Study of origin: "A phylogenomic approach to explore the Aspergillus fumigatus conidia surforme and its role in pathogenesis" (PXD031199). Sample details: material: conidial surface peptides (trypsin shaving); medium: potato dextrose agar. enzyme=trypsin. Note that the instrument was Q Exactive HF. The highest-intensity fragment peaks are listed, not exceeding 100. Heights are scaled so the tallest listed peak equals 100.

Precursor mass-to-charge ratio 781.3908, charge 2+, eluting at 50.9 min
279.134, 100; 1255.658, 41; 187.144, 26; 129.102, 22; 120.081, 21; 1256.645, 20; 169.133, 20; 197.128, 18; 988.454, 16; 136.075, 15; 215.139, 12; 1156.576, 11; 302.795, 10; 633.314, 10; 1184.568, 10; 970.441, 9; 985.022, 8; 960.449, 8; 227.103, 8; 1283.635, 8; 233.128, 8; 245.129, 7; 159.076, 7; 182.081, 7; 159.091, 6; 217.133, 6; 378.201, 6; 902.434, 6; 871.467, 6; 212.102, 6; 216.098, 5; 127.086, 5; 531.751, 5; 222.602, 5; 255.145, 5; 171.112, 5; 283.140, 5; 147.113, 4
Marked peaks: [(182.081, "y(1)"), (279.134, "y(2)"), (378.201, "y(3)"), (633.314, "b(6)"), (988.454, "b(10)"), (1184.568, "b(12)"), (1283.635, "b(13)"), (970.441, "b(10)-H2O"), (1156.576, "a(12)"), (1255.658, "a(13)"), (159.076, "internal-GT"), (169.133, "internal-PV-CO"), (197.128, "internal-PV"), (212.102, "internal-PN"), (216.098, "internal-GGT"), (120.081, "imm. F"), (136.075, "imm. Y")]
Peptide: NRFGGTPNGSPVVPY
Match confidence: high
Formula: C70H104N20O21
Calculated mass: 1560.7685 Da
Mass error: -0.9 ppm
Intensity explained: 62%
Cleavages seen: 5 of 14
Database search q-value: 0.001
Peptide ends: one end was not made by the enzyme
Order not fixed by the main ion series: N1-T6, P7-S10, P11-V12